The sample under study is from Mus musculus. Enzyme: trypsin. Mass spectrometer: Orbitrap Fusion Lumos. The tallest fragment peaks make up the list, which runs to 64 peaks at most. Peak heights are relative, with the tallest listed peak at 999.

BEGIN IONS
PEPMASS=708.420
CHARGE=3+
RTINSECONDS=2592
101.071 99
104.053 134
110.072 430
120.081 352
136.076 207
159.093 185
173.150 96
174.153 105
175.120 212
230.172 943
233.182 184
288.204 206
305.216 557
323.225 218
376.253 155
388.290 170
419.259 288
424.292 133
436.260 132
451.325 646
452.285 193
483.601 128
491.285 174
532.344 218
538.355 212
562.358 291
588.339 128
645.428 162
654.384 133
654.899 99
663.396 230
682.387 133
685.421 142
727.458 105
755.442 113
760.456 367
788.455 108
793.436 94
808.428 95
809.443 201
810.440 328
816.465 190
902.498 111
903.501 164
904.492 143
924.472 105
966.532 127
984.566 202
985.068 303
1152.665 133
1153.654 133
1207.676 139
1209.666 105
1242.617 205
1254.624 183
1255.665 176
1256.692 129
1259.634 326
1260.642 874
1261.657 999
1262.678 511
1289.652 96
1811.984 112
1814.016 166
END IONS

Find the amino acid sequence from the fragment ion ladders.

The precursor ion at m/z 708.420 carries charge 3+, so its neutral mass is 2122.238 Da.

y series | from C-terminus | start H2O + H+ (19.018):
y1 451.325: +432.307 = K(+304.21)
y2 538.355: +87.030 = S
y3 685.421: +147.066 = F
y4 816.465: +131.044 = M
Delta mass, final y ion to intact peptide (MH+): 1306.78 = an unread stretch

Reading the b ions from the N-terminus, with a proton (1.007) as the start:
b1 419.259: +418.252 = N with the terminal +304.21
b2 532.344: +113.085 = L/I
b3 645.428: +113.084 = L/I
b4 760.456: +115.028 = D

b 760.456 plus y 816.465 differs from the neutral mass plus two protons by 547.33 = a gap that may be D + K(+304.21) (this step gives no order)

Partial sequence: [TMTpro]-NLLD(547.33 Da)MFSK[TMTpro]. L stands for leucine or isoleucine, which have the same mass.

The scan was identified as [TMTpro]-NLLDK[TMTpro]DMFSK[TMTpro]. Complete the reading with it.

The gap of 547.33 is K[TMTpro]D, calculated 547.329.
The peptide's calculated mass is 2122.228 Da.

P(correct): 99%
Annotated peaks: 451.325 is y1; 538.355 is y2; 685.421 is y3; 816.465 is y4; 419.259 is b1; 532.344 is b2; 645.428 is b3; 760.456 is b4; 104.053 is imm. M; 120.081 is imm. F; 305.216 is whole tag